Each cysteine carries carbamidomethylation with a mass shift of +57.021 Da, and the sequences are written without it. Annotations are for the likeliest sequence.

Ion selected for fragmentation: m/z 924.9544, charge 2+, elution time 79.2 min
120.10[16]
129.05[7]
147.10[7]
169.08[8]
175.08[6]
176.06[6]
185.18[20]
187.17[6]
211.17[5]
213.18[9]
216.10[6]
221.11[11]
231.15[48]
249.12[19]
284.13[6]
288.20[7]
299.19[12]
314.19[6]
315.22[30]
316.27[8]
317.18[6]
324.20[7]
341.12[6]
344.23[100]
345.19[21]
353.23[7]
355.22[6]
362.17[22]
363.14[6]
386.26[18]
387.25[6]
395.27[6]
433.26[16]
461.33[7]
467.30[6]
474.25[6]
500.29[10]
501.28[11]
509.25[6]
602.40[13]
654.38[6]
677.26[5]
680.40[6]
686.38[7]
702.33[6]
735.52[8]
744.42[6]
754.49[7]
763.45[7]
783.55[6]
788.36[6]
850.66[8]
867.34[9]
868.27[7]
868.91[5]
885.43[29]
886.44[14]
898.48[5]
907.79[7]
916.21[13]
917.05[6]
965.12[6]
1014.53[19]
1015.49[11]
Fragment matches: 147.10: y1 +K, 315.22: y3 +PA, 386.26: y4 +A, 501.28: y5 +D, 602.40: y6 +T, 788.36: y7 +W, 885.43: y8 +P, 1014.53: y9 +E, 744.42: y14++, 249.12: b2 +FT, 362.17: b3 +L, 461.33: b4 +V, 129.05: y1-H2O, 231.15: b2-H2O, 344.23: b3-H2O, 500.29: b5-H2O, 702.33: b7-H2O, 221.11: a2, 433.26: a4, 916.21: precursor-H2O++, 363.14: b3 isotope, 387.25: y4 isotope, 886.44: y8 isotope, 1015.49: y9 isotope
Leading candidate: FTLVGTTDEPWTDAPAK (very strong)
PTMs: none
Formula: C84H125N19O28
Calculated monoisotopic mass: 1847.8941 Da
Precursor mass error: +0.1 ppm
Bonds covered: 11 of 16
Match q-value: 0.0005
Precursor neutral mass: 1847.894 Da
Order not shown by the fragments: F1-T2, G5-D8, P15-A16

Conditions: Species in the dataset: Rhizobium sp. Leaf68 and Sphingomonas sp. Leaf257. The sample was digested using trypsin. Tandem mass spectra were obtained on Orbitrap Fusion by means of HCD fragmentation. The fragment scans are low resolution (about ±0.5 m/z).